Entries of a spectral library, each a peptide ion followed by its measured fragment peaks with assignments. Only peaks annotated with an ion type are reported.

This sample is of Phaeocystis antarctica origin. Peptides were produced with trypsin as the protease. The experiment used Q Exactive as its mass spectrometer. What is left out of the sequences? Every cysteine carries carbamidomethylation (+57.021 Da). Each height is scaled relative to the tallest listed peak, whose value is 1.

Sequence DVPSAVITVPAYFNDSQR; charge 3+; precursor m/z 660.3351
<pre>
mz 136.076 | y 0.32 | assignment imm Y
mz 141.102 | y 0.25 | assignment int(PA-CO)
mz 157.097 | y 0.04 | assignment int(PS-CO)
mz 158.092 | y 0.02 | assignment y1-NH3
mz 167.082 | y 0.08 | assignment int(PS-H2O)
mz 169.097 | y 0.42 | assignment int(PA)
mz 175.119 | y 0.16 | assignment y1
mz 185.092 | y 0.07 | assignment int(PS)
mz 187.108 | y 0.76 | assignment a2
mz 197.129 | y 0.05 | assignment int(VP)
mz 201.123 | y 0.02 | assignment int(TV)
mz 213.159 | y 0.04 | assignment int(VI)
mz 215.103 | y 0.13 | assignment b2
mz 238.119 | y 0.28 | assignment int(PSA-H2O)
mz 256.129 | y 0.33 | assignment int(PSA)
mz 258.144 | y 0.02 | assignment int(SAV)
mz 283.144 | y 0.10 | assignment int(YF-CO)
mz 296.197 | y 0.07 | assignment int(VIT-H2O)
mz 303.177 | y 0.04 | assignment y2
mz 311.141 | y 0.02 | assignment int(YF)
mz 314.207 | y 0.04 | assignment int(VIT)
mz 332.160 | y 0.14 | assignment int(PAY)
mz 355.198 | y 0.57 | assignment int(VPSA)
mz 390.210 | y 0.38 | assignment y3
mz 452.211 | y 0.05 | assignment b5-H2O
mz 468.283 | y 0.18 | assignment int(PSAVI)
mz 470.227 | y 0.05 | assignment b5
mz 505.237 | y 0.13 | assignment y4
mz 540.739 | y 0.02 | assignment y9-NH3(2+)
mz 549.255 | y 0.29 | assignment y9(2+)
mz 602.254 | y 0.04 | assignment y5-NH3
mz 619.280 | y 0.40 | assignment y5
mz 749.318 | y 0.04 | assignment y6-NH3
mz 765.415 | y 0.04 | assignment b8-H2O
mz 766.347 | y 0.46 | assignment y6
mz 912.378 | y 0.02 | assignment y7-NH3
mz 929.412 | y 0.63 | assignment y7
mz 983.418 | y 0.02 | assignment y8-NH3
mz 1000.448 | y 0.36 | assignment y8
mz 1079.500 | y 0.02 | assignment y9-H2O
mz 1080.469 | y 0.07 | assignment y9-NH3
mz 1097.502 | y 1.00 | assignment y9
mz 1196.568 | y 0.04 | assignment y10
mz 1297.621 | y 0.13 | assignment y11
mz 1410.708 | y 0.06 | assignment y12
</pre>
Probability: 0.99

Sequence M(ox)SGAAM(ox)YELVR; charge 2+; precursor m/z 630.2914
<pre>
mz 102.055 | y 0.26 | assignment imm E
mz 136.075 | y 1.00 | assignment imm Y
mz 158.092 | y 0.16 | assignment y1-NH3
mz 171.076 | y 0.10 | assignment b2-CH4SO
mz 175.119 | y 0.82 | assignment y1
mz 207.079 | y 0.23 | assignment a2
mz 216.097 | y 0.10 | assignment int(SGA)
mz 235.074 | y 0.51 | assignment b2
mz 292.096 | y 0.17 | assignment b3
mz 516.312 | y 0.08 | assignment y4
mz 679.374 | y 0.22 | assignment y5
mz 826.402 | y 0.09 | assignment y6
mz 833.444 | y 0.21 | assignment y7-CH4SO
</pre>
Probability: 0.99